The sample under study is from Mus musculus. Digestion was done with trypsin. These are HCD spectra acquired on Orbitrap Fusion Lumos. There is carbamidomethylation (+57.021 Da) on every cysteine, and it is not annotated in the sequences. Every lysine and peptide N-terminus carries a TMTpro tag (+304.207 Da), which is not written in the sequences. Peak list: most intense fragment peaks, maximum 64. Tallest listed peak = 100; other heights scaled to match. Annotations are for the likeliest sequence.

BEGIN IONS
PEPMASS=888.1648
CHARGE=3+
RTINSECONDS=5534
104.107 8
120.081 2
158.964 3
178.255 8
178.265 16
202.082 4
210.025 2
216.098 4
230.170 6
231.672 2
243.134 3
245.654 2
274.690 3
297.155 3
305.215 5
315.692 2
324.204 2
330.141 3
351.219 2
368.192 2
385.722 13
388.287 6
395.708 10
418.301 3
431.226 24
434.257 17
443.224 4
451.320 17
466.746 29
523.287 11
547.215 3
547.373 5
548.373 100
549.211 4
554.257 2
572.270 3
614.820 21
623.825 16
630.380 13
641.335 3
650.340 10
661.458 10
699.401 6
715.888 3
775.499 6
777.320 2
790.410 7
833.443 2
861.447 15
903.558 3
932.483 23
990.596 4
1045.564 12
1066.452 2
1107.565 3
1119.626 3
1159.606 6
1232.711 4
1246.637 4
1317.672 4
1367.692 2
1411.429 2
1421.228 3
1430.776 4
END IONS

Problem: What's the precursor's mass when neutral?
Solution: 2661.473 Da, i.e. (m/z − 1.00728) × 3.

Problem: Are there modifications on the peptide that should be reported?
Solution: None to report.

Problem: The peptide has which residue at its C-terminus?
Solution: Lysine, symbol K.

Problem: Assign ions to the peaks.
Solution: y1 451.320, y2 548.373, y2(2+) 274.690, y3 661.458, y4 775.499, y5 903.558, y6 990.596, y7 1119.626, y8 1232.711, b1 434.257, b3 630.380, b4 790.410, b5 861.447, b6 932.483, b7 1045.564, b8 1159.606, b9 1246.637, b10 1317.672, b11 1430.776, internal NS 202.082, internal SQ 216.098, internal LE 243.134, internal SQN 330.141, internal SQNL 443.224, whole tag 305.215

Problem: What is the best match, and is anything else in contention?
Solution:
1) EPVCAALNSAILESQNLPK	near certain, 99%

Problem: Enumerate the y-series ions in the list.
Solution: y1, y2, y3, y4, y5, y6, y7 and y8.